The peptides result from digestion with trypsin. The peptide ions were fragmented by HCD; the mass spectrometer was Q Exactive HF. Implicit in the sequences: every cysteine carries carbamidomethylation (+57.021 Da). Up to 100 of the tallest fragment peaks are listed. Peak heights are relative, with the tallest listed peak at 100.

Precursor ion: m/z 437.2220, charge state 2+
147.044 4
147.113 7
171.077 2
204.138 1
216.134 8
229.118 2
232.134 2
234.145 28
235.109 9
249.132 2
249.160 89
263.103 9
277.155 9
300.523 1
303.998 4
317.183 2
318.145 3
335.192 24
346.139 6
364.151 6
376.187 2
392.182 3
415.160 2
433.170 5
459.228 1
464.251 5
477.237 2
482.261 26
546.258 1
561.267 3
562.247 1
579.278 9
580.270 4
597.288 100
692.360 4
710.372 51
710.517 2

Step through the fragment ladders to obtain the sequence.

The precursor at m/z 437.2220 with charge 2+ has a neutral mass of 872.429 Da.

We read the y series from the C-terminus, starting from water plus a proton (19.018):
y1 147.113: +128.095 = K
y2 234.145: +87.032 = S
y3 335.192: +101.047 = T
y4 482.261: +147.069 = F
y5 597.288: +115.027 = D
y6 710.372: +113.084 = L/I
Subtracting the last y ion from MH+: 163.06 = Y

Here is the b series, read from the N-terminus and starting from a proton (1.007):
b2 277.155: +276.148 = perhaps L/I + Y (order unknown)
b3 392.182: +115.027 = D

It matches YLDFTSK, which is 872.428 Da by calculation. Caveat: nothing in these steps tells L from I.

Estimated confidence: near certain, 99%
Identified fragments: 147.113 = y1, 216.134 = y2-H2O, 229.118 = int(LD), 234.145 = y2, 235.109 = int(DF-CO), 249.160 = a2, 263.103 = int(DF), 277.155 = b2, 317.183 = y3-H2O, 335.192 = y3, 346.139 = int(DFT-H2O), 364.151 = int(DFT), 376.187 = int(LDF), 392.182 = b3, 464.251 = y4-H2O, 477.237 = int(LDFT), 482.261 = y4, 579.278 = y5-H2O, 597.288 = y5, 692.360 = y6-H2O, 710.372 = y6